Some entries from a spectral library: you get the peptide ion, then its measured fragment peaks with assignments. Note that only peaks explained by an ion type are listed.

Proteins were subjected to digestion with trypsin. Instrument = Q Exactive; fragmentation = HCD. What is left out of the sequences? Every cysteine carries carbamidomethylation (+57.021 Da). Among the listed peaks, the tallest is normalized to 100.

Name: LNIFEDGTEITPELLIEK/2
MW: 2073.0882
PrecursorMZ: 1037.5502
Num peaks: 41
120.081 17 immonium F
129.102 12 y1-H2O
130.086 5 y1-NH3
147.113 9 y1
197.129 6 int. IT-H2O
199.108 3 int. TP
200.139 14 a2
211.108 14 b2-NH3
215.140 3 int. IT
227.103 6 int. PE
227.176 3 int. LL
228.134 100 b2
233.165 8 int. IF-CO
258.144 7 y2-H2O
261.160 6 int. IF
276.155 8 y2
277.117 9 int. FE
313.223 4 a3
340.187 13 int. PEL
341.219 26 b3
375.203 5 int. NIF
389.240 11 y3
390.203 3 int. IFE
392.145 4 int. FED
441.233 4 int. EITP
453.271 13 int. PELL
502.325 12 y4
504.248 3 int. NIFE
566.356 6 int. PELLI
615.406 8 y5
841.504 33 y7
942.552 22 y8
1055.635 11 y9
1184.672 7 y10
1285.727 4 y11
1342.739 8 y12
1457.773 8 y13
1568.819 4 y14-H2O
1586.823 6 y14
1733.880 4 y15
1734.893 5 y15 iso1
Confidence: 99%

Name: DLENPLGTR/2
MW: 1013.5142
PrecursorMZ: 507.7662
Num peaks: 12
158.092 6 y1-NH3
175.119 25 y1
201.124 100 a2
229.119 23 b2
276.170 6 y2
333.188 12 y3
358.161 10 b3
446.277 5 y4
543.328 70 y5
640.346 6 y6-NH3
657.363 25 y6
786.415 20 y7
Confidence: 99%

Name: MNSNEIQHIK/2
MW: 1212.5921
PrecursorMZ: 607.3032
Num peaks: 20
129.103 100 y1-H2O
130.087 58 y1-NH3
147.113 55 y1
229.065 45 b2-NH3
246.091 63 b2
260.198 43 y2
331.126 16 int. SNE
333.126 13 b3
379.210 46 int. IQH
397.257 69 y3
507.308 30 y4-H2O
508.294 19 y4-NH3
525.318 39 y4
576.206 12 b5
638.401 65 y5
767.447 34 y6
881.495 29 y7
968.519 52 y8
1065.540 18 y9-NH3
1082.565 29 y9
Confidence: 99%

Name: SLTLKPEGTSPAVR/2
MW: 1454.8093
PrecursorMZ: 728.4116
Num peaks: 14
159.077 16 int. GT
171.113 16 int. AV
173.129 21 a2
175.119 15 y1
187.071 29 int. EG
201.123 31 b2
242.188 9 int. LK
284.160 31 b3-H2O
302.171 36 b3
397.245 11 b4-H2O
442.271 11 y4
687.376 15 y7
913.475 100 y9
1041.570 14 y10
Confidence: 99%